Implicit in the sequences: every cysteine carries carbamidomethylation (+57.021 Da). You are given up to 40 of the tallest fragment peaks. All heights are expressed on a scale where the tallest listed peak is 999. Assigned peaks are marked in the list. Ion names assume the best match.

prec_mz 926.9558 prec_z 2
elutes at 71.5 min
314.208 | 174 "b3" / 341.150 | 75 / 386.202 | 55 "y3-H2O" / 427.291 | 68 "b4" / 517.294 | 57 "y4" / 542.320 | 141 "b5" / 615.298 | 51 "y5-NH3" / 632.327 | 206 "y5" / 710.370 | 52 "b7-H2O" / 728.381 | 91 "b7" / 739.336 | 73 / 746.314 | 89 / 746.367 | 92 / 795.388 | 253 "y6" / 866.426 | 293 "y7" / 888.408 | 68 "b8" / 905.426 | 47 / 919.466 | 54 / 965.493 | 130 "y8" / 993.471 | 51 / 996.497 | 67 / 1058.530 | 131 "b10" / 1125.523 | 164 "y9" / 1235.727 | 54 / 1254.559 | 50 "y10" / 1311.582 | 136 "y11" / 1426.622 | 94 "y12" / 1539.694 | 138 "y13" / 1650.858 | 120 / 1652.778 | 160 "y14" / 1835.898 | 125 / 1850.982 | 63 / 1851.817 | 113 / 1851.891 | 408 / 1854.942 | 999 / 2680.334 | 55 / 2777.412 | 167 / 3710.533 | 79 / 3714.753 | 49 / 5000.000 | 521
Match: SLILDGECVAYDIEQK (99%)
PTMs: only the fixed ones
Formula: C80H129N19O29S
Calculated monoisotopic mass: 1851.8924 Da
Precursor error: +2.5 ppm
Matched intensity: 43%
Backbone bonds with an ion: 11 of 15
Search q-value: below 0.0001
Observed mass: 1851.897 Da

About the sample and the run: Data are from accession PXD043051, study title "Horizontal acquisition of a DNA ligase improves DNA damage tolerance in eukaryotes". Biological source: Adineta vaga. Digest: trypsin. Acquisition was done on timsTOF Pro.